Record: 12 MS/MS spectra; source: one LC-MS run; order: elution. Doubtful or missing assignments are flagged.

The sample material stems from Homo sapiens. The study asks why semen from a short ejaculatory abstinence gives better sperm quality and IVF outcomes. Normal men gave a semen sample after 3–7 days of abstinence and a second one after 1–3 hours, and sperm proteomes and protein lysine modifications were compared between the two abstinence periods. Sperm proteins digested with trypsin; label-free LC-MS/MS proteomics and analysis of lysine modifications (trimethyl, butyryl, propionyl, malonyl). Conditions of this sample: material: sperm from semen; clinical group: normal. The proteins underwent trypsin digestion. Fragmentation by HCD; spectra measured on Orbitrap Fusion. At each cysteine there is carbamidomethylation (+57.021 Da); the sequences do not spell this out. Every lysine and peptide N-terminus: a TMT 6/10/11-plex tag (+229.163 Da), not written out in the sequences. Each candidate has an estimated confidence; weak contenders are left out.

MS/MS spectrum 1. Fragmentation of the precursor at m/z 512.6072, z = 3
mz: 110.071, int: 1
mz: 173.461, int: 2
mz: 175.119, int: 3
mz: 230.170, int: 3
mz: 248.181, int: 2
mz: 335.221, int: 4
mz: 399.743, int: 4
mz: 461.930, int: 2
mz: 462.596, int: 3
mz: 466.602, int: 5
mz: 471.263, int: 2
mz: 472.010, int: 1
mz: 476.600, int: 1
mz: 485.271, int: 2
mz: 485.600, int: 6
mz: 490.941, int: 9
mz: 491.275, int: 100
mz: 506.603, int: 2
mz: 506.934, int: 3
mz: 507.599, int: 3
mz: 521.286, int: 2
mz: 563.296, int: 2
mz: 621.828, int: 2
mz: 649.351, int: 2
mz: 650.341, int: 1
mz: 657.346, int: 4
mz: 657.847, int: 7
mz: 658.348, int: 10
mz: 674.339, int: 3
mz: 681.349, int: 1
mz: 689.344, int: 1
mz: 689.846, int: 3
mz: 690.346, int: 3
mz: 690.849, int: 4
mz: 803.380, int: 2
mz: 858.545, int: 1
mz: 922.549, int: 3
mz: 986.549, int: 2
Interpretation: TM[Oxidation]MEEHKR, probability 50% or TMM[Oxidation]EEHKR, probability 40%
Annotated peaks for the leading candidate: 110.071 = imm. H; 175.119 = y1; 230.170 = intact tag; 335.221 = y3^2; 399.743 = y4^2; 491.275 = prec-CH4SO^3; 506.603 = prec-H2O^3; 506.934 = prec-NH3^3; 674.339 = b4-CH4SO; 681.349 = b7^2; 803.380 = b5-CH4SO

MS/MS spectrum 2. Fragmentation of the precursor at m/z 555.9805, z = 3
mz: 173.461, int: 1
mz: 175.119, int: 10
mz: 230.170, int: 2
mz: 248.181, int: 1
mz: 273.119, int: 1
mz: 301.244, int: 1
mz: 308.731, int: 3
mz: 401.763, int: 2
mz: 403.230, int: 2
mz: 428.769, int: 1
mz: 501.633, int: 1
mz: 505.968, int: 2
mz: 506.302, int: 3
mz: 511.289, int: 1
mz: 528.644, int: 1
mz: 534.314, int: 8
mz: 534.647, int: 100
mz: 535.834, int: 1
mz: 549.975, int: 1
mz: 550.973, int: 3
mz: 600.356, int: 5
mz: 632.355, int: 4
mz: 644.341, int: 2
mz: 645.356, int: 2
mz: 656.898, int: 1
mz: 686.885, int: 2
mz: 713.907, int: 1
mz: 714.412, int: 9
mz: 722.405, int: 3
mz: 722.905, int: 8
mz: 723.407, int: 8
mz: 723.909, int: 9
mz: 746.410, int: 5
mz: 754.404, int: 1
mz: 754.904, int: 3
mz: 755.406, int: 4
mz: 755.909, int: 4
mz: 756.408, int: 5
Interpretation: GKM[Oxidation]ETLEIDR, probability 90%
PTMs: oxidation on M3 | Calculated mass: 1664.9173 Da | Intensity explained: 58%
Annotated peaks: 175.119 = y1; 230.170 = intact tag; 273.119 = y2-NH3; 403.230 = y3; 511.289 = b5^2; 534.647 = prec-CH4SO^3; 549.975 = prec-H2O^3; 632.355 = b7^2; 645.356 = y5; 746.410 = y6

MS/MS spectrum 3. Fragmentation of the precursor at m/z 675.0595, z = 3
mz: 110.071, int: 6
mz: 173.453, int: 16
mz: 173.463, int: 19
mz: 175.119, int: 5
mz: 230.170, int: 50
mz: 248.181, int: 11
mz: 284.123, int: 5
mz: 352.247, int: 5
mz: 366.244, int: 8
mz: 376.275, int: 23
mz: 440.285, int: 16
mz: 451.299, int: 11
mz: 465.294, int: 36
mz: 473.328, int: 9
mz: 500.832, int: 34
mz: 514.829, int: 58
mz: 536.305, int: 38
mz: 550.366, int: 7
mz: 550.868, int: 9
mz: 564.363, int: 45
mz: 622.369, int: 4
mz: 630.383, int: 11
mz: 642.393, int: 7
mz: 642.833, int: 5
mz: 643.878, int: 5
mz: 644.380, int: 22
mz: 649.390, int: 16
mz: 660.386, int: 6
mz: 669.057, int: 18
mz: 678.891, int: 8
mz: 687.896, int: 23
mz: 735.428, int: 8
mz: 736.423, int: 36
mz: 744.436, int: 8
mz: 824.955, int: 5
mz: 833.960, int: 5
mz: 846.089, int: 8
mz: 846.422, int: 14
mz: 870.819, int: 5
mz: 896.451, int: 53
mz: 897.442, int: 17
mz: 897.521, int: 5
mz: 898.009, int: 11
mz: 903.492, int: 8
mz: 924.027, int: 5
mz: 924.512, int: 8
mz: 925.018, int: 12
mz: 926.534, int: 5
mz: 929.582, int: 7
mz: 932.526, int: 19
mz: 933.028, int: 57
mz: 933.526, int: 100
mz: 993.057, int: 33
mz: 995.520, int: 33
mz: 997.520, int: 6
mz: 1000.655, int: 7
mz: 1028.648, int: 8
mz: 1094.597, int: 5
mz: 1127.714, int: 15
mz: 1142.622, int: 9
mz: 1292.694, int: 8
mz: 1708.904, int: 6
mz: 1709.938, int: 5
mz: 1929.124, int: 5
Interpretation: GKSPTVVCSLCK, probability 99%
PTMs: only the fixed ones | Calculated mass: 2022.1574 Da | Intensity explained: 50%
Annotated peaks: 230.170 = intact tag; 366.244 = b3^2; 376.275 = y1; 465.294 = b5^2; 514.829 = b6^2; 536.305 = y2; 564.363 = b7^2; 644.380 = b8^2; 649.390 = y3; 669.057 = prec-H2O^3; 678.891 = b9-H2O^2; 687.896 = b9^2; 735.428 = b10-H2O^2; 736.423 = y4; 744.436 = b10^2; 896.451 = y5; 929.582 = b5; 995.520 = y6; 1000.655 = a6; 1028.648 = b6; 1094.597 = y7; 1127.714 = b7; 1292.694 = y9

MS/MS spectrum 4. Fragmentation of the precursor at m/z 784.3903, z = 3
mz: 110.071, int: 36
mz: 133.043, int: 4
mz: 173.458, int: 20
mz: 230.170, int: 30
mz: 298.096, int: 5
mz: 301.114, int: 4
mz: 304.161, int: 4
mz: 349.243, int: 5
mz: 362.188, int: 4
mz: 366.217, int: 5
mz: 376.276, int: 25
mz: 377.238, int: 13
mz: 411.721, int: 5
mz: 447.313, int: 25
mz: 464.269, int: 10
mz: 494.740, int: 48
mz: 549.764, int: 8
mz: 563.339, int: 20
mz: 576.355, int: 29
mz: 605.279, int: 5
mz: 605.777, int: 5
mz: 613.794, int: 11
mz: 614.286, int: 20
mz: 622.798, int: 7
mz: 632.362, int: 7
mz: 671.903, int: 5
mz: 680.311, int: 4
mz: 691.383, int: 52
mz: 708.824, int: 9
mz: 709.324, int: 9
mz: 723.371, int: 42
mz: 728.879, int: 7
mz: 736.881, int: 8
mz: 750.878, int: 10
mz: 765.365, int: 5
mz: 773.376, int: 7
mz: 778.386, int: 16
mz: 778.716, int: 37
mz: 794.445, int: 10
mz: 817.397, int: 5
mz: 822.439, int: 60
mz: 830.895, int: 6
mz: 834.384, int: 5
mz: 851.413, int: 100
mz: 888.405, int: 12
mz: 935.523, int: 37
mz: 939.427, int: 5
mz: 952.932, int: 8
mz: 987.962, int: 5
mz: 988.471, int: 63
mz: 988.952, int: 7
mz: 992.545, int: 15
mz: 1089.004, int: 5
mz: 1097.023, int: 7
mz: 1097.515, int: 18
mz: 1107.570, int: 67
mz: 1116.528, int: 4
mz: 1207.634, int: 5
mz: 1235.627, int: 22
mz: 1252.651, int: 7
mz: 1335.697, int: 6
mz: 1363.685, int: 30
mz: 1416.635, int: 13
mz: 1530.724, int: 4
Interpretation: FSVCVLGDQQHCDEAK, probability 99%
PTMs: only the fixed ones | Calculated mass: 2350.1451 Da | Intensity explained: 87%
Annotated peaks: 110.071 = imm. H; 133.043 = imm. C(cam); 230.170 = intact tag; 298.096 = HC internal; 301.114 = GDQ internal; 349.243 = a1; 376.276 = y1; 377.238 = b1; 447.313 = y2; 464.269 = b2; 494.740 = y6^2; 549.764 = y7-H2O^2; 563.339 = b3; 576.355 = y3; 613.794 = y8-H2O^2; 614.286 = y8-NH3^2; 622.798 = y8^2; 680.311 = y9^2; 691.383 = y4; 708.824 = y10^2; 709.324 = y10^2 13C; 723.371 = b4; 750.878 = b11^2; 765.365 = y11^2; 778.386 = prec-H2O^3; 778.716 = prec-NH3^3; 794.445 = a5; 822.439 = b5; 830.895 = b12^2; 834.384 = y5-NH3; 851.413 = y5; 888.405 = b13^2; 935.523 = b6; 952.932 = b14^2; 987.962 = y15^2; 988.471 = y6; 992.545 = b7; 1107.570 = b8; 1116.528 = y7; 1207.634 = a9; 1235.627 = b9; 1335.697 = a10; 1363.685 = b10; 1416.635 = y10

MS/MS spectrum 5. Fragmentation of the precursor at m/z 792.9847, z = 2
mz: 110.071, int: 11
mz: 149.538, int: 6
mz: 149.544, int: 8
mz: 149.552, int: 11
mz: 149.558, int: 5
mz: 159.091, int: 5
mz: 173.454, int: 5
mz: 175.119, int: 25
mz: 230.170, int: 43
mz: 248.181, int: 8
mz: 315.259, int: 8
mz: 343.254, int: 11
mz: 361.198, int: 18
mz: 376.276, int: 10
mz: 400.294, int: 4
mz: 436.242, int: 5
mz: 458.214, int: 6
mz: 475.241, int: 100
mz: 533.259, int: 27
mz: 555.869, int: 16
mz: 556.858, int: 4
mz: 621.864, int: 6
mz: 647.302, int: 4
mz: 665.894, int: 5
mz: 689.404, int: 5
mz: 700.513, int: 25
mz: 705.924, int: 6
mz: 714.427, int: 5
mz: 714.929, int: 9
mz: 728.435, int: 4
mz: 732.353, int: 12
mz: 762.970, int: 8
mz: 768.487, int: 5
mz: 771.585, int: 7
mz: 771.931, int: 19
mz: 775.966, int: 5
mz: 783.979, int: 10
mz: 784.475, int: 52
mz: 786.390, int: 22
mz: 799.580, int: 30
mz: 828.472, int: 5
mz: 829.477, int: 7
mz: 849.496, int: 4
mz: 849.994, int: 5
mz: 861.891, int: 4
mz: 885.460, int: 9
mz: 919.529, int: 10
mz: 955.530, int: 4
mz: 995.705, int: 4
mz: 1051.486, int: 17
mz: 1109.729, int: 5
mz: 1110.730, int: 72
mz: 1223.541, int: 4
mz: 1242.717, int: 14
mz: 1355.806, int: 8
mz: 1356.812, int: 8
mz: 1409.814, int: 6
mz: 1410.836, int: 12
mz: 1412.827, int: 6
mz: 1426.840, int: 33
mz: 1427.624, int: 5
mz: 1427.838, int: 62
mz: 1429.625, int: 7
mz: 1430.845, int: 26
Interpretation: IKVPVDWNR, probability 99%
PTMs: only the fixed ones | Calculated mass: 1583.9553 Da | Intensity explained: 51%
Annotated peaks: 159.091 = imm. W; 175.119 = y1; 230.170 = intact tag; 315.259 = a1; 343.254 = b1; 458.214 = y3-NH3; 475.241 = y3; 555.869 = b6^2; 621.864 = y8^2; 700.513 = b2; 705.924 = b8^2; 771.585 = a3; 783.979 = prec-H2O^2; 784.475 = prec-NH3^2; 786.390 = y6; 799.580 = b3; 885.460 = y7; 995.705 = b5; 1110.730 = b6; 1242.717 = y8

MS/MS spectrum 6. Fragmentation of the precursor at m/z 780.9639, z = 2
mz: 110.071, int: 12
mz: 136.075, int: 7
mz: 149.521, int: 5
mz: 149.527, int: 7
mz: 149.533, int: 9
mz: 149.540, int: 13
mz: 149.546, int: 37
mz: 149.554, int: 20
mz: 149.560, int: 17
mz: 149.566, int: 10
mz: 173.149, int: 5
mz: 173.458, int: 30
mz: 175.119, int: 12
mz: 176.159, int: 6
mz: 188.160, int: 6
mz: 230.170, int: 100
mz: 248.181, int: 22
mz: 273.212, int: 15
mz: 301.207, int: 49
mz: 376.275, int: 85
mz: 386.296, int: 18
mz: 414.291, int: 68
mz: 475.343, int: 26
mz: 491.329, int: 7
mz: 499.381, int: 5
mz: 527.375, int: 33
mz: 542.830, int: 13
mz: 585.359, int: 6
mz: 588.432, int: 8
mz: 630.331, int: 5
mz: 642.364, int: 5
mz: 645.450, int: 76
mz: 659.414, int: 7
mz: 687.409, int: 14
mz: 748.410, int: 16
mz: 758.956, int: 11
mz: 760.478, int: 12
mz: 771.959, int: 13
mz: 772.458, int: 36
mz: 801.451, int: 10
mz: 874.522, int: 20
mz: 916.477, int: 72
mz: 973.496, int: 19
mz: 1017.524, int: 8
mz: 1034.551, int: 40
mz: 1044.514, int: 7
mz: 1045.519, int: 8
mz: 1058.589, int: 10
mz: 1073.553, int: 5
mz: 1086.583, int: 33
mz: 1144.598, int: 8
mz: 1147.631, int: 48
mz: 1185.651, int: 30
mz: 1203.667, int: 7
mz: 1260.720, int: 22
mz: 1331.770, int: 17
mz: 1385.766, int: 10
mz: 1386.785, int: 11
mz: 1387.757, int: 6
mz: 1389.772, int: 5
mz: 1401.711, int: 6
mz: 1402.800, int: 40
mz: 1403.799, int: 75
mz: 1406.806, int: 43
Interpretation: AILCNDGLVK, probability 99%
PTMs: only the fixed ones | Calculated mass: 1559.9111 Da | Intensity explained: 60%
Annotated peaks: 230.170 = intact tag; 273.212 = a1; 301.207 = b1; 376.275 = y1; 386.296 = a2; 414.291 = b2; 475.343 = y2; 499.381 = a3; 527.375 = b3; 588.432 = y3; 645.450 = y4; 659.414 = a4; 687.409 = b4; 760.478 = y5; 771.959 = prec-H2O^2; 801.451 = b5; 874.522 = y6; 916.477 = b6; 973.496 = b7; 1017.524 = y7-NH3; 1034.551 = y7; 1058.589 = a8; 1086.583 = b8; 1147.631 = y8; 1185.651 = b9; 1260.720 = y9

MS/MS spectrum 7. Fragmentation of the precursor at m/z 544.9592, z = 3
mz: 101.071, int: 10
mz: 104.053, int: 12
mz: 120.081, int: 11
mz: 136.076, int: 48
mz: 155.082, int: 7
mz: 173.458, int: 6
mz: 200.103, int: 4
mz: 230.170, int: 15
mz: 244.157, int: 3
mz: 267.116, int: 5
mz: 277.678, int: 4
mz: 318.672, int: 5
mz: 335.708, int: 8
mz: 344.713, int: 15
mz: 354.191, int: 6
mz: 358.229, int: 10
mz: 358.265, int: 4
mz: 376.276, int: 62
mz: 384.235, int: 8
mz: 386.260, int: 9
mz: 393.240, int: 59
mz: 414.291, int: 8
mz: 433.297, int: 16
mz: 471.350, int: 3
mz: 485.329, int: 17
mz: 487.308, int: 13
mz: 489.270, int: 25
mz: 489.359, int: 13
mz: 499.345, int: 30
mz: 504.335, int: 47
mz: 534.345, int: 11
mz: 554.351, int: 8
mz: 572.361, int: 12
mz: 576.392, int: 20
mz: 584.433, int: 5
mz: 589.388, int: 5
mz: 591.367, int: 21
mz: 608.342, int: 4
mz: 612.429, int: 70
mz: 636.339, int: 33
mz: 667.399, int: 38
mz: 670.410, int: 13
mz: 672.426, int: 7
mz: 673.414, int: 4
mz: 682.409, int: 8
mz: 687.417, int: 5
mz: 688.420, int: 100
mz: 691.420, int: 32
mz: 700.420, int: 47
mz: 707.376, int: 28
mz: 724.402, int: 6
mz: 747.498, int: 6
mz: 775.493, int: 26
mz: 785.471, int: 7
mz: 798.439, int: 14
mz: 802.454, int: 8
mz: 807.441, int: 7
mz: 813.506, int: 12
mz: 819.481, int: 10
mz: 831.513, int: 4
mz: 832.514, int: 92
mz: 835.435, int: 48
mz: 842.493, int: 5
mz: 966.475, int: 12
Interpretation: QMFAQMYQK, probability 99%
PTMs: only the fixed ones | Calculated mass: 1631.8570 Da | Intensity explained: 37%
Annotated peaks: 101.071 = imm. Q; 104.053 = imm. M; 120.081 = imm. F; 136.076 = imm. Y; 230.170 = intact tag; 244.157 = y2-NH3^2; 358.229 = b1; 358.265 = y1-H2O; 376.276 = y1; 487.308 = y2-NH3; 489.270 = b2; 504.335 = y2; 608.342 = a3; 636.339 = b3; 667.399 = y3; 707.376 = b4; 798.439 = y4; 807.441 = a5; 835.435 = b5; 966.475 = b6

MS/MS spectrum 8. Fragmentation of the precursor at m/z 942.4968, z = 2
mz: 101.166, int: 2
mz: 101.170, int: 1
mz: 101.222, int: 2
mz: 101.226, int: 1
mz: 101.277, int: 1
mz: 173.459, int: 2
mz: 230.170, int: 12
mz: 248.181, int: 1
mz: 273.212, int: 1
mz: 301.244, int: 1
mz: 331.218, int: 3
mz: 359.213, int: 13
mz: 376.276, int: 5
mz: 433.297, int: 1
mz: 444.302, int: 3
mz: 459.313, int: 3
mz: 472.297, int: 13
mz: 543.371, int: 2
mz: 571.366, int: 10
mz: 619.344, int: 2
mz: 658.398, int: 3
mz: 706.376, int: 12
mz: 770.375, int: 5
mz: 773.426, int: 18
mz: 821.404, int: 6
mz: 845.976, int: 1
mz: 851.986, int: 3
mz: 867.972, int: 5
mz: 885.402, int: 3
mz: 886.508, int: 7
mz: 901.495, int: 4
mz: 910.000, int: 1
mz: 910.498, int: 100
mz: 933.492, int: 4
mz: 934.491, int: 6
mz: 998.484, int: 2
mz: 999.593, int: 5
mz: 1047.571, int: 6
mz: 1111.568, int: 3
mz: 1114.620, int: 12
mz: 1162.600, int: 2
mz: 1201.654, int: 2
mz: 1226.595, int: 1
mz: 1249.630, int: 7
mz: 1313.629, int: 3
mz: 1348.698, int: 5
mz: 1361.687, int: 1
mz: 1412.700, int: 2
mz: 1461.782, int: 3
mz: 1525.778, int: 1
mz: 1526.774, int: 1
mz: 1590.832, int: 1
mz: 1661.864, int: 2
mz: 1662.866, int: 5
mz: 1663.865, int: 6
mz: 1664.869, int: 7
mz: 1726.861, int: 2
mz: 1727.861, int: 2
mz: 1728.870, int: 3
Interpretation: EIVSDLIDSCM[Oxidation]K, probability 99%
PTMs: oxidation on M11 | Calculated mass: 1882.9786 Da | Intensity explained: 83%
Annotated peaks: 230.170 = intact tag; 331.218 = a1; 359.213 = b1; 376.276 = y1; 444.302 = a2; 459.313 = y2-CH4SO; 472.297 = b2; 543.371 = a3; 571.366 = b3; 619.344 = y3-CH4SO; 658.398 = b4; 706.376 = y4-CH4SO; 770.375 = y4; 773.426 = b5; 821.404 = y5-CH4SO; 885.402 = y5; 886.508 = b6; 910.498 = prec-CH4SO^2; 933.492 = prec-H2O^2; 934.491 = y6-CH4SO; 998.484 = y6; 999.593 = b7; 1047.571 = y7-CH4SO; 1111.568 = y7; 1114.620 = b8; 1162.600 = y8-CH4SO; 1201.654 = b9; 1226.595 = y8; 1249.630 = y9-CH4SO; 1313.629 = y9; 1348.698 = y10-CH4SO; 1361.687 = b10; 1412.700 = y10; 1461.782 = y11-CH4SO; 1525.778 = y11; 1526.774 = y11 13C

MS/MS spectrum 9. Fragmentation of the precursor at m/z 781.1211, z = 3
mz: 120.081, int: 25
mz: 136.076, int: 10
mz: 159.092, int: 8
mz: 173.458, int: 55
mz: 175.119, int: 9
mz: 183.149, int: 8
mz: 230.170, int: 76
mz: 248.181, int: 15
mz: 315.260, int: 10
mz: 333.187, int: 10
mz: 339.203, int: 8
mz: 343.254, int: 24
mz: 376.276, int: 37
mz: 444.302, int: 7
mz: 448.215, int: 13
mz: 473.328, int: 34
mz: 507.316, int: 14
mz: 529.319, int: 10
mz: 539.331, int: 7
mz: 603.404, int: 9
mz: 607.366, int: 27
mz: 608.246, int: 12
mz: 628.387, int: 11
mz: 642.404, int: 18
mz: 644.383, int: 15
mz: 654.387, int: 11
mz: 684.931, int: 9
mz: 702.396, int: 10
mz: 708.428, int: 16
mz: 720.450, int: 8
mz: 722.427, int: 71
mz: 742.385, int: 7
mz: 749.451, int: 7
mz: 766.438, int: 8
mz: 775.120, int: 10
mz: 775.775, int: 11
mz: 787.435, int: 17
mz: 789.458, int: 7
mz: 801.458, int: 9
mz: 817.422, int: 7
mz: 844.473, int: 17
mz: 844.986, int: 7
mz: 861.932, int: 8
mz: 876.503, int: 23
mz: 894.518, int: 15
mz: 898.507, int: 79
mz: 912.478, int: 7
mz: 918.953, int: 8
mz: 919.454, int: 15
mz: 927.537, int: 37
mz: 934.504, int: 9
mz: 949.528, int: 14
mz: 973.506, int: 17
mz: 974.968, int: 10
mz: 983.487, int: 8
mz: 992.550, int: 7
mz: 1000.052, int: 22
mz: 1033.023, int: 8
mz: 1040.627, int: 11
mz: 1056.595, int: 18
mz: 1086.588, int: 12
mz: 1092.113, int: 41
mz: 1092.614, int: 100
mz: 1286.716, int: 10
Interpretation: LTAEAEELKPFFMK, probability 99%
PTMs: only the fixed ones | Calculated mass: 2340.3372 Da | Intensity explained: 41%
Annotated peaks: 120.081 = imm. F; 230.170 = intact tag; 315.260 = a1; 343.254 = b1; 376.276 = y1; 444.302 = b2; 507.316 = y2; 628.387 = y6^2; 644.383 = b4; 654.387 = y3; 684.931 = y7^2; 722.427 = b9^2; 749.451 = y8^2; 775.120 = prec-H2O^3; 801.458 = y4; 898.507 = y5; 949.528 = y12^2; 973.506 = b7; 1000.052 = y13^2; 1086.588 = b8

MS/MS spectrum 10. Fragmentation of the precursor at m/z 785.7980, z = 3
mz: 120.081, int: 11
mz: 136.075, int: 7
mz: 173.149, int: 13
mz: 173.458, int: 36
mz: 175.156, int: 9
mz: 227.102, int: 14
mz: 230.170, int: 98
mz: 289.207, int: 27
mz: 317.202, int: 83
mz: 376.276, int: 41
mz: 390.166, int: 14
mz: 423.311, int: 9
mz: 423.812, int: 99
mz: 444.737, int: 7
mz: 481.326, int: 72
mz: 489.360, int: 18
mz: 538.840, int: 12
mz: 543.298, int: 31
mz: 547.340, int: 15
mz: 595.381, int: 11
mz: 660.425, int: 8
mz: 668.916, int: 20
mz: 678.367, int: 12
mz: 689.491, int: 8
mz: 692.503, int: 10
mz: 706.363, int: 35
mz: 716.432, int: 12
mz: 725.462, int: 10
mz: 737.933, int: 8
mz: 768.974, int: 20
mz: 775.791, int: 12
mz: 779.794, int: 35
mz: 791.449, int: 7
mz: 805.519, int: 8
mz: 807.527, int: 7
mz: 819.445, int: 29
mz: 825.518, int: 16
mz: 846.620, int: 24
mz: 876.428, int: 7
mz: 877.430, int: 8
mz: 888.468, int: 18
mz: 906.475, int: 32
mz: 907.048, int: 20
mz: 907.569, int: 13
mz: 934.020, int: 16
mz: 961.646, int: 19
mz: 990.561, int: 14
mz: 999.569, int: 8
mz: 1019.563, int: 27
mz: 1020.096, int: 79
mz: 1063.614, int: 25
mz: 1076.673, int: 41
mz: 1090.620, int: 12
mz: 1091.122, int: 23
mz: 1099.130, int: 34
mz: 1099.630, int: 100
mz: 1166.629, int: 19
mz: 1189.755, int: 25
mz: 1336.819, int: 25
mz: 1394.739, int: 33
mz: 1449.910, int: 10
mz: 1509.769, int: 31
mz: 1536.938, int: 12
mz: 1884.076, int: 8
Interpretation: SPEYLSLFIDDKLK, probability 99%
PTMs: only the fixed ones | Calculated mass: 2354.3706 Da | Intensity explained: 74%
Annotated peaks: 120.081 = imm. F; 136.075 = imm. Y; 227.102 = PE internal; 230.170 = intact tag; 289.207 = a1; 317.202 = b1; 376.276 = y1; 390.166 = PEY internal; 423.812 = y3^2; 481.326 = y4^2; 489.360 = y2; 538.840 = y5^2; 543.298 = b3; 595.381 = y6^2; 668.916 = y7^2; 678.367 = a4; 706.363 = b4; 725.462 = y8^2; 768.974 = y9^2; 779.794 = prec-H2O^3; 791.449 = a5; 819.445 = b5; 825.518 = y10^2; 846.620 = y3; 888.468 = b6-H2O; 906.475 = b6; 907.048 = y11^2; 934.020 = b12^2; 961.646 = y4; 990.561 = b13^2; 1019.563 = b7; 1020.096 = y13^2; 1076.673 = y5; 1166.629 = b8; 1189.755 = y6; 1336.819 = y7; 1394.739 = b10; 1449.910 = y8; 1509.769 = b11; 1536.938 = y9

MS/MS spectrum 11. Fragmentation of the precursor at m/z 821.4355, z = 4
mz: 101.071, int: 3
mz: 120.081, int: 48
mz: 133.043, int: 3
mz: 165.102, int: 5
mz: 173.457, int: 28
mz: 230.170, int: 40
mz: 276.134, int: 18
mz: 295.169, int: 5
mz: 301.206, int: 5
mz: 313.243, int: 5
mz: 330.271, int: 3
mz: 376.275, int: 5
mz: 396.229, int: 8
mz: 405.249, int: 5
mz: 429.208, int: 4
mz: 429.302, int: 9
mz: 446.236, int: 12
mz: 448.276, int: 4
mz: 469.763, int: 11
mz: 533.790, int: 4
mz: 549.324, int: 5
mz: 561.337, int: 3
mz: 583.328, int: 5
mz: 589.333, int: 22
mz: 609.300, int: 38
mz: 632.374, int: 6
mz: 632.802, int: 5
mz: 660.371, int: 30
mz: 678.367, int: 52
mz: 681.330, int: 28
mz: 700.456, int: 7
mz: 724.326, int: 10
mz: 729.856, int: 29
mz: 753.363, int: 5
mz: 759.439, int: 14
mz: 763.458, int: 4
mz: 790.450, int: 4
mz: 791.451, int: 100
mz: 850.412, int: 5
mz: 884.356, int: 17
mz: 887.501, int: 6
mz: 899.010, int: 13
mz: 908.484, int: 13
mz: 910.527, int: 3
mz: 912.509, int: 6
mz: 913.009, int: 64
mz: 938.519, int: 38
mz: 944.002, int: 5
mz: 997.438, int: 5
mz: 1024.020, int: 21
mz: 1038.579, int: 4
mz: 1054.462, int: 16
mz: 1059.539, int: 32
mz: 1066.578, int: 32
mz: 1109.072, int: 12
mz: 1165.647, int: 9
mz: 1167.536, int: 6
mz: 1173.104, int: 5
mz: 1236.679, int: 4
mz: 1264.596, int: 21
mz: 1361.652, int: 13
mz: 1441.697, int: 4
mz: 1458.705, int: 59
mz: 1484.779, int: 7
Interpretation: AFTELFQVACAKPPPLGLCDYPSSR, probability 99%
PTMs: only the fixed ones | Calculated mass: 3281.6983 Da | Intensity explained: 84%
Annotated peaks: 101.071 = imm. Q; 120.081 = imm. F; 133.043 = imm. C(cam); 230.170 = intact tag; 276.134 = FQ internal; 301.206 = b1; 405.249 = PPPL internal; 429.208 = y4-NH3; 429.302 = AK internal; 446.236 = y4; 448.276 = b2; 549.324 = b3; 589.333 = CAK internal; 609.300 = y5; 632.802 = y11^2; 660.371 = ACAK internal; 678.367 = b4; 681.330 = y12^2; 724.326 = y6; 729.856 = y13^2; 763.458 = a5; 791.451 = b5; 884.356 = y7; 908.484 = y14^2; 910.527 = a6; 913.009 = b12^2; 938.519 = b6; 944.002 = y15^2; 997.438 = y8; 1024.020 = y16^2; 1038.579 = a7; 1054.462 = y9; 1059.539 = y17^2; 1066.578 = b7; 1109.072 = y18^2; 1165.647 = b8; 1167.536 = y10; 1173.104 = y19^2; 1236.679 = b9; 1264.596 = y11; 1361.652 = y12; 1458.705 = y13

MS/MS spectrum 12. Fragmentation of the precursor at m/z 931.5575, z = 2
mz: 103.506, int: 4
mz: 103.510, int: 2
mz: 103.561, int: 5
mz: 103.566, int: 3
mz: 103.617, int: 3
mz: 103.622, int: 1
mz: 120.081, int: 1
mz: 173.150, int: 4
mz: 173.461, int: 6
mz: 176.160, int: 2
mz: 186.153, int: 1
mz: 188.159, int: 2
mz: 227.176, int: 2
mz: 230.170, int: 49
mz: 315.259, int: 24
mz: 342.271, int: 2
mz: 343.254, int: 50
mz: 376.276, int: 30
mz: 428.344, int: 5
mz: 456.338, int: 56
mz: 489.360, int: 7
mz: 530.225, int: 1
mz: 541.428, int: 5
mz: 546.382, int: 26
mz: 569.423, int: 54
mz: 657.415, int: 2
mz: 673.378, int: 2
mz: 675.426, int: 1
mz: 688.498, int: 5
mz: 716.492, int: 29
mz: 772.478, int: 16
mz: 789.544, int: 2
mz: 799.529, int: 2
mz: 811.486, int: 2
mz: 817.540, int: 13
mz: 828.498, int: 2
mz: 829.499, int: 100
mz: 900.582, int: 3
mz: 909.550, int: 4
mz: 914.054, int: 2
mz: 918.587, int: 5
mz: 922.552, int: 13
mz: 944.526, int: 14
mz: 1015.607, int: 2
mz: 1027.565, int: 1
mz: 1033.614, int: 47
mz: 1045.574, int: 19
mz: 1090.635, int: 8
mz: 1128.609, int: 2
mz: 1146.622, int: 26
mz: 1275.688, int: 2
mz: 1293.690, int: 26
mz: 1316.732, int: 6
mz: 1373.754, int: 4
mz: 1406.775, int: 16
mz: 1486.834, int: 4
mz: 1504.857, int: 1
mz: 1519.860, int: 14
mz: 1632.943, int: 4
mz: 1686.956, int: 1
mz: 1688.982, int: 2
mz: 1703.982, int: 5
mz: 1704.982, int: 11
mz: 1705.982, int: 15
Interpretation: ILLFTTDGPEGLK, probability 99%
PTMs: only the fixed ones | Calculated mass: 1861.0966 Da | Intensity explained: 89%
Annotated peaks: 120.081 = imm. F; 227.176 = LL internal; 230.170 = intact tag; 315.259 = a1; 343.254 = b1; 376.276 = y1; 428.344 = a2; 456.338 = b2; 489.360 = y2; 541.428 = a3; 546.382 = y3; 569.423 = b3; 657.415 = y4-H2O; 675.426 = y4; 688.498 = a4; 716.492 = b4; 772.478 = y5; 789.544 = a5; 799.529 = b5-H2O; 811.486 = y6-H2O; 817.540 = b5; 829.499 = y6; 900.582 = b6-H2O; 918.587 = b6; 922.552 = prec-H2O^2; 944.526 = y7; 1015.607 = b7-H2O; 1027.565 = y8-H2O; 1033.614 = b7; 1045.574 = y8; 1090.635 = b8; 1128.609 = y9-H2O; 1146.622 = y9; 1275.688 = y10-H2O; 1293.690 = y10; 1316.732 = b10; 1373.754 = b11; 1406.775 = y11; 1486.834 = b12; 1519.860 = y12